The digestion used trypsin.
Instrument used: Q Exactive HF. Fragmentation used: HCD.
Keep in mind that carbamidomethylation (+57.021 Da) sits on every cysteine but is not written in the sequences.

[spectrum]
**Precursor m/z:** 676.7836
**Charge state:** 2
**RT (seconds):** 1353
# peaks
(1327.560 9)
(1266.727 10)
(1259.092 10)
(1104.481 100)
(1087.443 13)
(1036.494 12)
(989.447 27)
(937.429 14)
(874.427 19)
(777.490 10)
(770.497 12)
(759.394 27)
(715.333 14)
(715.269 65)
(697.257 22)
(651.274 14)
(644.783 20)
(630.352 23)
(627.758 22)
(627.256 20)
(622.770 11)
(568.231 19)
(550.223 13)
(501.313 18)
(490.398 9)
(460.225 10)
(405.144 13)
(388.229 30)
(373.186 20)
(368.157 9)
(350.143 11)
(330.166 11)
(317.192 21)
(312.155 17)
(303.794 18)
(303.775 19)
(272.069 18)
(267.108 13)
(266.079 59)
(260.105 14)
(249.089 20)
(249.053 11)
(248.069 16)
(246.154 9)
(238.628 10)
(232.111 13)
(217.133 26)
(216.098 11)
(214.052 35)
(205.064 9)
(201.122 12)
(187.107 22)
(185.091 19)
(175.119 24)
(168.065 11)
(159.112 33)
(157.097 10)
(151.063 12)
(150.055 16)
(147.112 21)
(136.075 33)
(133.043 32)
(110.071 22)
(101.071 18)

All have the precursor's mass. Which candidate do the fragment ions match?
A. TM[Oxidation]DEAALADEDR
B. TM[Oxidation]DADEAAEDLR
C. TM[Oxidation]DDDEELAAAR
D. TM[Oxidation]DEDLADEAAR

Answer: C (TM[Oxidation]DDDEELAAAR). Matched b and y fragment ions: 4 for A, 4 for B, 11 for C and 6 for D.

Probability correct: 99%
Peaks accounted for: 1104.481 [y10]; 388.229 [y4]; 759.394 [y7]; 989.447 [y9]; 175.119 [y1]; 630.352 [y6]; 317.192 [y3]; 249.089 [b2]; 644.783 [precursor-64^2+]; 185.091 [b2-64]; 874.427 [y8]; 501.313 [y5]; 1087.443 [y10-17]; 246.154 [y2]